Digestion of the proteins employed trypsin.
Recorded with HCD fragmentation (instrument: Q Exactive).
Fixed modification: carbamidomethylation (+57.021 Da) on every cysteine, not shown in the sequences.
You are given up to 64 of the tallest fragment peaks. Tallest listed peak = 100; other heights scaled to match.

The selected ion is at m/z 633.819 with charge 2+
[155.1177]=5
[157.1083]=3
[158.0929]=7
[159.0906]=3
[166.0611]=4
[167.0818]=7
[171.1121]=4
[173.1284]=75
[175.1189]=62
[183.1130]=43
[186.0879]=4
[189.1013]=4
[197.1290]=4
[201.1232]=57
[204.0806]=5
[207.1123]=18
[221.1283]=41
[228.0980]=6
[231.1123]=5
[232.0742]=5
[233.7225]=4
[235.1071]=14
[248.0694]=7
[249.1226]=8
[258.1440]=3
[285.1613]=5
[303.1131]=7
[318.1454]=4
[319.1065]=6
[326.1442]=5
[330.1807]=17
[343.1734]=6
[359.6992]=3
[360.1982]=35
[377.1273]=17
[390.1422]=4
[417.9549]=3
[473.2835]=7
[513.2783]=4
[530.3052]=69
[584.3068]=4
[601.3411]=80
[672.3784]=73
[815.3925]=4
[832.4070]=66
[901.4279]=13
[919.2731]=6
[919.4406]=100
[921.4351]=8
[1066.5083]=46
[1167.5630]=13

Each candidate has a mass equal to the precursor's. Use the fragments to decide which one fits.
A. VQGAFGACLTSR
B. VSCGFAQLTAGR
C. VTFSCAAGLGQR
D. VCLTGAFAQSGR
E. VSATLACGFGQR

Candidate C. b and y ions matched: 3 for A, 2 for B, 11 for C, 2 for D and 4 for E.

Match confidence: very high, 99%
Peak annotations: 919.4406 y9; 601.3411 y6; 173.1284 a2; 672.3784 y7; 530.3052 y5; 832.4070 y8; 175.1189 y1; 201.1232 b2; 1066.5083 y10; 183.1130 b2-H2O; 221.1283 TF-CO internal; 360.1982 y3; 207.1123 FS-CO internal; 330.1807 b3-H2O; 235.1071 FS internal; 1167.5630 y11; 901.4279 y9-H2O; 249.1226 TF internal; 473.2835 y4; 248.0694 SC internal; 303.1131 CAA internal; 158.0929 y1-NH3; 343.1734 y3-NH3; 319.1065 SCA internal; 231.1123 TF-H2O internal; 232.0742 CA internal; 204.0806 CA-CO internal; 186.0879 GQ internal; 390.1422 SCAA internal; 513.2783 y5-NH3; 171.1121 GL internal; 157.1083 y1-H2O